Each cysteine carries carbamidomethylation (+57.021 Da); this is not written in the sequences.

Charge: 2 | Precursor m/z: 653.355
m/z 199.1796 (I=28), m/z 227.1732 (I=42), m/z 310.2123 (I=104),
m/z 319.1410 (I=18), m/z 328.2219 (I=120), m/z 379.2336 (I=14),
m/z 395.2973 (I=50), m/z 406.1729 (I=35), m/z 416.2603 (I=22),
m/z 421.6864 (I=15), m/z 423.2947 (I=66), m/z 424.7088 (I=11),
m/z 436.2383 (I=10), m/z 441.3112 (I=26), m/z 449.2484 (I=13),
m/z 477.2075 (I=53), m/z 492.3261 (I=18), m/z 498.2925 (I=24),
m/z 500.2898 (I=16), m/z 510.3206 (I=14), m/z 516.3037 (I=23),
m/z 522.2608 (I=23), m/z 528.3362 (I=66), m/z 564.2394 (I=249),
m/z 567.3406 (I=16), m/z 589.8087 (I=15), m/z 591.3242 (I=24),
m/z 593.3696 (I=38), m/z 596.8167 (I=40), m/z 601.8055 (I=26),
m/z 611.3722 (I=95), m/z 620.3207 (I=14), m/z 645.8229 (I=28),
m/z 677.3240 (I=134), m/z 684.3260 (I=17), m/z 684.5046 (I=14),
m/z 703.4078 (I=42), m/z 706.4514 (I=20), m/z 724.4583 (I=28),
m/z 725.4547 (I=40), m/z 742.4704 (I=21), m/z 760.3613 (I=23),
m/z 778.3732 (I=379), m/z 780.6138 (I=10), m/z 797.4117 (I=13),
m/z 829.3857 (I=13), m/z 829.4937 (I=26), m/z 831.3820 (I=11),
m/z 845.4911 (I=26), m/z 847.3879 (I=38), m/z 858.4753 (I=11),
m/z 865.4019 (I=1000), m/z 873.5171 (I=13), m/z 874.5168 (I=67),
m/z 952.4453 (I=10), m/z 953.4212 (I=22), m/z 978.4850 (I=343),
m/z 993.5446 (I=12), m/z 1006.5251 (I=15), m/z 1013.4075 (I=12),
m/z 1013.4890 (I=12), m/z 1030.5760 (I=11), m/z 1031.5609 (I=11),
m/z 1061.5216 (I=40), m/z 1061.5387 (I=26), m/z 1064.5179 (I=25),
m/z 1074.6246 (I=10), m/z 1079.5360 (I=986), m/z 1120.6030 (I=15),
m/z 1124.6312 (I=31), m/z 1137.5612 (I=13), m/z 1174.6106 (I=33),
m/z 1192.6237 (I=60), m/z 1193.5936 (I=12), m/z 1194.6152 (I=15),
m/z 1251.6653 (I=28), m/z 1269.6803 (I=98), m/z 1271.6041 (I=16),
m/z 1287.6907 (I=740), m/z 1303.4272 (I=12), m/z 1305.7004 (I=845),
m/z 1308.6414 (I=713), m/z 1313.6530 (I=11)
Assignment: ILTISTLSASHY (almost certain)
PTMs: none
Monoisotopic mass: 1304.6976 Da
Bond coverage: 11 of 11
Peptide ends: one end was not made by the enzyme
Residues the ladder does not order: none
Marked peaks: 199.1796 -> a2 | 227.1732 -> b2 | 310.2123 -> b3-H2O | 319.1410 -> y2 | 328.2219 -> b3 | 406.1729 -> y3 | 423.2947 -> b4-H2O | 441.3112 -> b4 | 477.2075 -> y4 | 510.3206 -> b5-H2O | 528.3362 -> b5 | 564.2394 -> y5 | 596.8167 -> y11 2+ | 611.3722 -> b6-H2O | 677.3240 -> y6 | 724.4583 -> b7-H2O | 742.4704 -> b7 | 760.3613 -> y7-H2O | 778.3732 -> y7 | 829.4937 -> b8 | 847.3879 -> y8-H2O | 865.4019 -> y8 | 978.4850 -> y9 | 1061.5216 -> y10-H2O | 1079.5360 -> y10 | 1124.6312 -> b11 | 1174.6106 -> y11-H2O | 1192.6237 -> y11 | 1305.7004 -> precursor

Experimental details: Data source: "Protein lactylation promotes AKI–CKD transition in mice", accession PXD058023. Sample species: Mus musculus. Recorded for this sample: material: kidney. Digestion protease: trypsin. Analysis was carried out on timsTOF Pro. Fragments with a clear isotope pattern were recalculated as singly charged ions.